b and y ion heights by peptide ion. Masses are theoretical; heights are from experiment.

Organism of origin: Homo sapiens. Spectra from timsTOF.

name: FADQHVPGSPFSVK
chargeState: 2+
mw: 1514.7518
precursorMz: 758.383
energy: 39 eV
peaks:
- {mz: 246.181, intensity: 18, assignment: "y(2)"}
- {mz: 333.213, intensity: 12, assignment: "y(3)"}
- {mz: 334.140, intensity: 13, assignment: "b(3)"}
- {mz: 462.198, intensity: 20, assignment: "b(4)"}
- {mz: 480.282, intensity: 14, assignment: "y(4)"}
- {mz: 577.334, intensity: 45, assignment: "y(5)"}
- {mz: 599.257, intensity: 94, assignment: "b(5)"}
- {mz: 664.366, intensity: 22, assignment: "y(6)"}
- {mz: 698.326, intensity: 81, assignment: "b(6)"}
- {mz: 721.388, intensity: 14, assignment: "y(7)"}
- {mz: 795.378, intensity: 13, assignment: "b(7)"}
- {mz: 818.441, intensity: 100, assignment: "y(8)"}
- {mz: 852.400, intensity: 13, assignment: "b(8)"}
- {mz: 917.509, intensity: 16, assignment: "y(9)"}
- {mz: 939.432, intensity: 19, assignment: "b(9)"}
- {mz: 1054.568, intensity: 15, assignment: "y(10)"}
- {mz: 1182.627, intensity: 6, assignment: "y(11)"}
- {mz: 1183.553, intensity: 5, assignment: "b(11)"}
- {mz: 1270.585, intensity: 11, assignment: "b(12)"}
- {mz: 1297.654, intensity: 16, assignment: "y(12)"}
- {mz: 1368.691, intensity: 10, assignment: "y(13)"}
- {mz: 1369.654, intensity: 10, assignment: "b(13)"}

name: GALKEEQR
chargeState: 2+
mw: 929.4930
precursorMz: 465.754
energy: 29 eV
peaks:
- {mz: 303.178, intensity: 22, assignment: "y(2)"}
- {mz: 432.220, intensity: 41, assignment: "y(3)"}
- {mz: 499.287, intensity: 17, assignment: "b(5)"}
- {mz: 561.263, intensity: 100, assignment: "y(4)"}
- {mz: 628.330, intensity: 15, assignment: "b(6)"}
- {mz: 689.358, intensity: 59, assignment: "y(5)"}
- {mz: 802.442, intensity: 25, assignment: "y(6)"}

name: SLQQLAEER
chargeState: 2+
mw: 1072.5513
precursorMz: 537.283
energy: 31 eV
peaks:
- {mz: 304.162, intensity: 24, assignment: "y(2)"}
- {mz: 329.182, intensity: 18, assignment: "b(3)"}
- {mz: 433.204, intensity: 18, assignment: "y(3)"}
- {mz: 457.241, intensity: 21, assignment: "b(4)"}
- {mz: 504.241, intensity: 82, assignment: "y(4)"}
- {mz: 617.325, intensity: 100, assignment: "y(5)"}
- {mz: 641.362, intensity: 6, assignment: "b(6)"}
- {mz: 745.384, intensity: 73, assignment: "y(6)"}
- {mz: 873.442, intensity: 47, assignment: "y(7)"}

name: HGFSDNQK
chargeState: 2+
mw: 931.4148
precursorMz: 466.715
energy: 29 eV
peaks:
- {mz: 429.188, intensity: 34, assignment: "b(4)"}
- {mz: 504.241, intensity: 47, assignment: "y(4)"}
- {mz: 544.215, intensity: 100, assignment: "b(5)"}
- {mz: 658.258, intensity: 48, assignment: "b(6)"}
- {mz: 738.342, intensity: 46, assignment: "y(6)"}
- {mz: 786.317, intensity: 20, assignment: "b(7)"}
- {mz: 795.363, intensity: 56, assignment: "y(7)"}

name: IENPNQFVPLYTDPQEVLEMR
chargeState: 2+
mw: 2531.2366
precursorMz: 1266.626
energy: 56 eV
peaks:
- {mz: 435.202, intensity: 76, assignment: "y(3)"}
- {mz: 548.286, intensity: 74, assignment: "y(4)"}
- {mz: 647.354, intensity: 76, assignment: "y(5)"}
- {mz: 696.331, intensity: 42, assignment: "b(6)"}
- {mz: 776.397, intensity: 70, assignment: "y(6)"}
- {mz: 843.400, intensity: 70, assignment: "b(7)"}
- {mz: 942.468, intensity: 100, assignment: "b(8)"}
- {mz: 1001.508, intensity: 21, assignment: "y(8)"}
- {mz: 1152.605, intensity: 53, assignment: "b(10)"}
- {mz: 1217.583, intensity: 39, assignment: "y(10)"}
- {mz: 1590.783, intensity: 19, assignment: "y(13)"}

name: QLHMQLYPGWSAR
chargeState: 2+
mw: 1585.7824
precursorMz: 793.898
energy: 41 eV
peaks:
- {mz: 333.188, intensity: 39, assignment: "y(3)"}
- {mz: 379.209, intensity: 17, assignment: "b(3)"}
- {mz: 510.249, intensity: 38, assignment: "b(4)"}
- {mz: 519.267, intensity: 53, assignment: "y(4)"}
- {mz: 638.308, intensity: 100, assignment: "b(5)"}
- {mz: 673.342, intensity: 88, assignment: "y(6)"}
- {mz: 751.392, intensity: 43, assignment: "b(6)"}
- {mz: 836.405, intensity: 53, assignment: "y(7)"}
- {mz: 914.455, intensity: 17, assignment: "b(7)"}
- {mz: 949.489, intensity: 64, assignment: "y(8)"}
- {mz: 1077.548, intensity: 24, assignment: "y(9)"}
- {mz: 1208.588, intensity: 47, assignment: "y(10)"}
- {mz: 1254.609, intensity: 47, assignment: "b(10)"}
- {mz: 1345.647, intensity: 18, assignment: "y(11)"}

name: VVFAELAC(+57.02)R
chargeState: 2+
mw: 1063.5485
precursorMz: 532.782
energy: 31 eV
peaks:
- {mz: 335.150, intensity: 20, assignment: "y(2)"}
- {mz: 346.213, intensity: 24, assignment: "b(3)"}
- {mz: 406.187, intensity: 35, assignment: "y(3)"}
- {mz: 519.271, intensity: 14, assignment: "y(4)"}
- {mz: 546.292, intensity: 11, assignment: "b(5)"}
- {mz: 648.313, intensity: 55, assignment: "y(5)"}
- {mz: 659.376, intensity: 29, assignment: "b(6)"}
- {mz: 719.350, intensity: 100, assignment: "y(6)"}
- {mz: 866.419, intensity: 84, assignment: "y(7)"}
- {mz: 890.444, intensity: 13, assignment: "b(8)"}
- {mz: 965.487, intensity: 2, assignment: "y(8)"}

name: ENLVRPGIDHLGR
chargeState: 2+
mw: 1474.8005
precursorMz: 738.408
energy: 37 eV
peaks:
- {mz: 357.177, intensity: 32, assignment: "b(3)"}
- {mz: 456.245, intensity: 100, assignment: "b(4)"}
- {mz: 482.283, intensity: 83, assignment: "y(4)"}
- {mz: 597.310, intensity: 55, assignment: "y(5)"}
- {mz: 864.469, intensity: 48, assignment: "y(8)"}
- {mz: 994.532, intensity: 55, assignment: "b(9)"}

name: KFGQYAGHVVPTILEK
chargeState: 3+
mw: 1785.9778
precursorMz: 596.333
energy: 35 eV
peaks:
- {mz: 333.192, intensity: 37, assignment: "b(3)"}
- {mz: 389.239, intensity: 28, assignment: "y(3)"}
- {mz: 445.219, intensity: 70, assignment: "b(8)++"}
- {mz: 494.754, intensity: 68, assignment: "b(9)++"}
- {mz: 518.313, intensity: 48, assignment: "y(9)++"}
- {mz: 544.288, intensity: 64, assignment: "b(10)++"}
- {mz: 582.343, intensity: 34, assignment: "y(11)++"}
- {mz: 603.371, intensity: 43, assignment: "y(5)"}
- {mz: 624.314, intensity: 42, assignment: "b(5)"}
- {mz: 695.351, intensity: 30, assignment: "b(6)"}
- {mz: 700.424, intensity: 30, assignment: "y(6)"}
- {mz: 752.373, intensity: 37, assignment: "b(7)"}
- {mz: 756.414, intensity: 60, assignment: "y(14)++"}
- {mz: 756.422, intensity: 35, assignment: "b(14)++"}
- {mz: 799.492, intensity: 31, assignment: "y(7)"}
- {mz: 829.949, intensity: 30, assignment: "y(15)++"}
- {mz: 889.432, intensity: 100, assignment: "b(8)"}
- {mz: 898.561, intensity: 32, assignment: "y(8)"}
- {mz: 988.500, intensity: 33, assignment: "b(9)"}
- {mz: 1035.620, intensity: 23, assignment: "y(9)"}
- {mz: 1087.568, intensity: 35, assignment: "b(10)"}
- {mz: 1326.742, intensity: 17, assignment: "y(12)"}
- {mz: 1398.753, intensity: 17, assignment: "b(13)"}